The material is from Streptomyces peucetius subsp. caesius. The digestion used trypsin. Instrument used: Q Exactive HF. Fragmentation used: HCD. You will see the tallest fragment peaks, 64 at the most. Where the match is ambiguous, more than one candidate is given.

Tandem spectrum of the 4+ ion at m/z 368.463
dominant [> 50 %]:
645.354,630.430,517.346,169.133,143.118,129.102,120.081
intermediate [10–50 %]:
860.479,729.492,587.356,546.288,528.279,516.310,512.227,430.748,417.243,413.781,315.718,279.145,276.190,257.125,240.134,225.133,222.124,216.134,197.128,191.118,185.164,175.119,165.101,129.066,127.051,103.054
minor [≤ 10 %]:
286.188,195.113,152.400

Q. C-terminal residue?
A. R = arginine.

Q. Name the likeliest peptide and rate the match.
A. EKTGNDPVITLKR (0.99)

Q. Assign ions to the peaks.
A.
  175.119 y1 +R
  517.346 y4 +TLK
  630.430 y5 +I
  315.718 y5++
  729.492 y6 +V
  413.781 y7++ +P
  276.190 y7+++
  528.279 b10++
  286.188 y2-NH3
  240.134 b2-H2O
Probable co-eluting peptide: AGISKVEIER (3+), giving b2 129.066, y3 417.243, y4 546.288, y5 645.354, y7 860.479